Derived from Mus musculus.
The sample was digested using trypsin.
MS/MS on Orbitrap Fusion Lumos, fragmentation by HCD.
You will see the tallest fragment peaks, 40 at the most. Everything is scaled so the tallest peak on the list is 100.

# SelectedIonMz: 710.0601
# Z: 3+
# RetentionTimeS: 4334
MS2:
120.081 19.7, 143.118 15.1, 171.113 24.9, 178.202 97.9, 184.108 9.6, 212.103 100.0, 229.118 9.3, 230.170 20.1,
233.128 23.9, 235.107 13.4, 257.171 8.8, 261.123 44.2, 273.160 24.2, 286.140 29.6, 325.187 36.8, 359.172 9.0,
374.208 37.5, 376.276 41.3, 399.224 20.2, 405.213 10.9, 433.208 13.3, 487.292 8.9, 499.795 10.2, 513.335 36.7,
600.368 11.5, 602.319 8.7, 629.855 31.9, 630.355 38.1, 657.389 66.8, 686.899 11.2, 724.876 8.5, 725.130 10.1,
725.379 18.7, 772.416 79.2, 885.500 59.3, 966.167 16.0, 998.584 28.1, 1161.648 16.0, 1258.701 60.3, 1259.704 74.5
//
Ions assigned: 120.081 is F immonium, 143.118 is a2, 171.113 is b2, 184.108 is internal PN-CO, 212.103 is internal PN, 229.118 is internal LD, 230.170 is tag ion, 233.128 is internal PY-CO, 257.171 is y2++, 261.123 is internal PY, 286.140 is internal GLD, 325.187 is internal PNL, 359.172 is internal FPN, 374.208 is internal LPY, 376.276 is y1, 399.224 is b4, 433.208 is internal GLDF, 487.292 is internal LPYL, 499.795 is y7++, 513.335 is y2, 600.368 is y3, 602.319 is internal PYLID, 629.855 is y9++, 630.355 is y9++ M+1, 657.389 is y4, 772.416 is y5, 885.500 is y6, 998.584 is y7, 1161.648 is y8, 1258.701 is y9, 1259.704 is y9 M+1
Proposed peptide: LGLDFPNLPYLIDGSHK[TMT6plex]
Confidence: confident
Next best: none in contention
Formula: C97[13C]4H155N22[15N]O27
Monoisotopic mass: 2127.1567 Da
Precursor error: +0.8 ppm
Intensity explained: 82%
Backbone bonds with an ion: 11 of 16
Neutral mass: 2127.158 Da